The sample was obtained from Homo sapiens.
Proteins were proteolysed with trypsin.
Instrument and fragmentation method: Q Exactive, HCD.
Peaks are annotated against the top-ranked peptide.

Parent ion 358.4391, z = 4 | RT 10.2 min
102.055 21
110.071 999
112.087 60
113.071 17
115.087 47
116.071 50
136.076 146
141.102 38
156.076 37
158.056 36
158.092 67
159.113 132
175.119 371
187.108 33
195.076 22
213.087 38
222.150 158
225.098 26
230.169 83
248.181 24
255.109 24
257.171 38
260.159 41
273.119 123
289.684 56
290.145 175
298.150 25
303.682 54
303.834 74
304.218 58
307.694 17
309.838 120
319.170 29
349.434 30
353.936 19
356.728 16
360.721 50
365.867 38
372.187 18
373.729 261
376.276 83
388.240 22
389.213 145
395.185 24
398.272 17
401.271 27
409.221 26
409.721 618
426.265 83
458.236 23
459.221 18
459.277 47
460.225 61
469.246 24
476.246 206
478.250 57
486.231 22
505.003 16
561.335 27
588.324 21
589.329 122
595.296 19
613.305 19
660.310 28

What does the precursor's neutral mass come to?
Evaluating 4 × (m/z − 1.00728) gives 1429.727 Da.

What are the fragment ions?
175.12 is y1 +R, 290.15 is y2 +D, 389.21 is y3 +V, 476.25 is y4 +S, 613.31 is y5 +H, 222.15 is b2++ +[+229.1629]-GR, 303.68 is b3++ +Y, 409.72 is b5++ +PD, 478.25 is b6++ +H, 319.17 is b6+++, 158.09 is y1-NH3, 273.12 is y2-NH3, 372.19 is y3-NH3, 458.24 is y4-H2O, 459.22 is y4-NH3, 595.30 is y5-H2O, 298.15 is y5-H2O++, 426.27 is b2-NH3, 589.33 is b3-NH3, 469.25 is b6-H2O++, 353.94 is prec-H2O++++, 159.11 is internal-SV-CO, 187.11 is internal-SV, 213.09 is internal-PD, 225.10 is internal-HS, 110.07 is imm. H, 112.09 is imm. R-NH3, 136.08 is imm. Y, 230.17 is tag ion

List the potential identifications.
[+229.1629]-GRYPDHSVDR - almost certain

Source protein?
Scaffold attachment factor B1 (SAFB, Q15424), residues 755 to 764.

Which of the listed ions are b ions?
b2, b3, b5 and b6.

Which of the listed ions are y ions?
y1, y2, y3, y4 and y5.